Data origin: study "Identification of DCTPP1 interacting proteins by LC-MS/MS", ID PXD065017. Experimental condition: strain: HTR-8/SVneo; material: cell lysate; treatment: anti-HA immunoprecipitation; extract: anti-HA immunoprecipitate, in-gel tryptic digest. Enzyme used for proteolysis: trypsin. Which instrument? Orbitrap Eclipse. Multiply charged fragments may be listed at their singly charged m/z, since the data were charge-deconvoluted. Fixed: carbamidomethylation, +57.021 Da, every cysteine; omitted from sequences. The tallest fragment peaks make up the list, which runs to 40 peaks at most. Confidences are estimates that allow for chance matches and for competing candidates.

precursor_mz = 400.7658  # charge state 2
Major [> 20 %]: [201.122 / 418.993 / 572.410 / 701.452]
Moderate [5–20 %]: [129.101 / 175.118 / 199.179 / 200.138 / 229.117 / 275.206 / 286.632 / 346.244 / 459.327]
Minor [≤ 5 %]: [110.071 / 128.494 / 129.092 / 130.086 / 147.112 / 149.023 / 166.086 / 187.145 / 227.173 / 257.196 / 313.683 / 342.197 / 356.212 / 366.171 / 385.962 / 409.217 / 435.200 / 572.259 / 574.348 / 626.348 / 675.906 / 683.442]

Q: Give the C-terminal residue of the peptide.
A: K = lysine.

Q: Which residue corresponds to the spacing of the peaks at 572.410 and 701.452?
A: The distance between the peaks is 129.042, which fits the residue mass of glutamate (E), 129.043.

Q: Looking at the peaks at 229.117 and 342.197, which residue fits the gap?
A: The gap amounts to 113.080; the matching residue is leucine or isoleucine (L/I) at residue mass 113.084.

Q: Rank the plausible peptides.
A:
1. VELLAKK 99%

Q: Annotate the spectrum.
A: y(1) (147.112), y(2) (275.206), y(3) (346.244), y(4) (459.327), y(5) (572.410), y(6) (701.452), b(2) (229.117), b(3) (342.197), y(1)-H2O (129.101), y(1)-NH3 (130.086), y(2)-H2O (257.196), y(6)-H2O (683.442), a(2) (201.122), int. LL-CO (199.179), int. AK (200.138), int. LL (227.173)

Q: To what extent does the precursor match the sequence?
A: The m/z calculates to 400.7656, so the error is +0.4 ppm.

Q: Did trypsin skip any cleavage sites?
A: 1, on the C-terminal side of K6.

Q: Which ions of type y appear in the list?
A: y1, y2, y3, y4, y5 and y6.